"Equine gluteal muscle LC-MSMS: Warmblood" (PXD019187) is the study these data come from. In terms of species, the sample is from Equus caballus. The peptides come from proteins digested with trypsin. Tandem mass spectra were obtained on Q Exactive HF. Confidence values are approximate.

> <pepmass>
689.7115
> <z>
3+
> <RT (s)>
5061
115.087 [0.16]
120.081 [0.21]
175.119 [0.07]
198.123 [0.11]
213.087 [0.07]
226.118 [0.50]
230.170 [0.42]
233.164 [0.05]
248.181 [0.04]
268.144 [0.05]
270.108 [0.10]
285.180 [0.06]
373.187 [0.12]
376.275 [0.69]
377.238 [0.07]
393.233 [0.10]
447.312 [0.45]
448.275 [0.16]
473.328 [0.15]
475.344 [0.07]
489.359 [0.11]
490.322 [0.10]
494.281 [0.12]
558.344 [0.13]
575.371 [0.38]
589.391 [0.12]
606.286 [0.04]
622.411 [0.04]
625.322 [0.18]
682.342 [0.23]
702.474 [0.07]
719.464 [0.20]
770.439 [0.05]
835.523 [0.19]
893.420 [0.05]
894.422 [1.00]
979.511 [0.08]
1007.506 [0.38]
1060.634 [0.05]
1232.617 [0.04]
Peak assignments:
* 376.275 = y1
* 447.312 = y2
* 575.371 = y3
* 835.523 = y5
* 1060.634 = y7
* 393.233 = b1
* 494.281 = b2
* 625.322 = b3
* 682.342 = b4
* 894.422 = b6
* 1007.506 = b7
* 1232.617 = b9
* 558.344 = y3-NH3
* 979.511 = a7
* 198.123 = int PQ-CO
* 213.087 = int PD
* 226.118 = int PQ
* 270.108 = int GPD
* 373.187 = int PQF
* 120.081 = imm(F)
* 230.170 = tag ion
Possible identities:
* [+229.1629]-YTMGPDLPQFLQAK[+229.1629] (prob. 99%)
Mods: a TMT 6/10/11-plex tag on the N-terminus and a TMT 6/10/11-plex tag on K14
Elemental formula: C90[13C]8H153N19[15N]2O25S
Calculated mass: 2066.1276 Da
Precursor error: -7.2 ppm
Backbone bonds with an ion: 10 of 13
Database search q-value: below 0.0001
Protein: Nebulin (NEB, F6U1P4)
Position in protein: 1268-1281
Observed mass: 2066.113 Da
Order taken from the database: P5-D6, P8-Q9, F10-L11